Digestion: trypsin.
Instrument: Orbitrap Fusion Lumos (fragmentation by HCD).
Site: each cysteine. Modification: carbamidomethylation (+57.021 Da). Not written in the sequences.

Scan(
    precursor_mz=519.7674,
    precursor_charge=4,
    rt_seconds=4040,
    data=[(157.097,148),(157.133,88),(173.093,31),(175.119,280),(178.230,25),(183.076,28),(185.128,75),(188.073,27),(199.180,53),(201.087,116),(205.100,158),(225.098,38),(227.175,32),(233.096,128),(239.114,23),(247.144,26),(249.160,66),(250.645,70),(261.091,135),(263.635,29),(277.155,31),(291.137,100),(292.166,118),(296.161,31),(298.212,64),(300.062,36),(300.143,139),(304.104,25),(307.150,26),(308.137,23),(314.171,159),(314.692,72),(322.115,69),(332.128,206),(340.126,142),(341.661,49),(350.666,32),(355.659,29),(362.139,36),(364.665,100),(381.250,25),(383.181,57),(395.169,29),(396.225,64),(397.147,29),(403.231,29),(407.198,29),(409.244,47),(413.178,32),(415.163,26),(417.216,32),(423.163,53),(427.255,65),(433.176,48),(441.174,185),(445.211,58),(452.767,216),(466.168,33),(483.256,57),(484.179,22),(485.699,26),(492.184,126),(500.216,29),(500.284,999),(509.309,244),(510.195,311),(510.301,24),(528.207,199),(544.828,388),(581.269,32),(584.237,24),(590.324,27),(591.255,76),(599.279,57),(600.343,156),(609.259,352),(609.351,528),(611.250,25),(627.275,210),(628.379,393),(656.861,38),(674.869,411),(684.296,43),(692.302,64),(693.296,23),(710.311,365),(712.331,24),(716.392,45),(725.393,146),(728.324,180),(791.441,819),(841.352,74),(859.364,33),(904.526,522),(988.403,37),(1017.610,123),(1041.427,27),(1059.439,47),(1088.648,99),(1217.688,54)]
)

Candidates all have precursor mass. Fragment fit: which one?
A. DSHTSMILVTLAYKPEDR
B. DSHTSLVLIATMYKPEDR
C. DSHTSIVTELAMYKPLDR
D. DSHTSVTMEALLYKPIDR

D: DSHTSVTMEALLYKPIDR. Matches (b and y ions) = 4 for A, 4 for B, 11 for C and 27 for D.

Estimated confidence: firm, 99%
Peaks accounted for:
m/z 157.133: internal AL-CO
m/z 173.093: internal EA-CO
m/z 175.119: y1+
m/z 183.076: internal EA-H2O
m/z 185.128: internal AL
m/z 199.180: internal LL-CO
m/z 201.087: internal EA
m/z 205.100: internal TM-CO
m/z 225.098: internal SH
m/z 227.175: internal LL
m/z 233.096: internal TM
m/z 239.114: internal HT
m/z 249.160: internal LY-CO
m/z 250.645: y4++
m/z 261.091: internal ME
m/z 277.155: internal LY
m/z 292.166: internal YK
m/z 296.161: internal EAL-H2O
m/z 298.212: internal ALL
m/z 314.171: internal EAL
m/z 314.692: y5++
m/z 322.115: b3-H2O+
m/z 332.128: internal MEA
m/z 340.126: b3+
m/z 355.659: b7-H2O++
m/z 362.139: internal TME
m/z 364.665: b7++
m/z 396.225: y6++
m/z 403.231: y3+
m/z 413.178: a4+
m/z 423.163: b4-H2O+
m/z 427.255: internal EALL
m/z 433.176: internal TMEA
m/z 441.174: b4+
m/z 445.211: internal MEAL
m/z 452.767: y7++
m/z 483.256: y4-NH3+
m/z 485.699: b9-H2O++
m/z 500.284: y4+
m/z 509.309: y8++
m/z 510.195: b5-H2O+
m/z 528.207: b5+
m/z 544.828: y9++
m/z 599.279: a6+
m/z 600.343: y10-H2O++
m/z 609.259: b6-H2O+
m/z 609.351: y10++
m/z 627.275: b6+
m/z 628.379: y5+
m/z 674.869: y11++
m/z 710.311: b7-H2O+
m/z 716.392: y12-H2O++
m/z 725.393: y12++
m/z 728.324: b7+
m/z 791.441: y6+
m/z 841.352: b8-H2O+
m/z 859.364: b8+
m/z 904.526: y7+
m/z 988.403: b9+
m/z 1017.610: y8+
m/z 1041.427: b10-H2O+
m/z 1059.439: b10+
m/z 1088.648: y9+
m/z 1217.688: y10+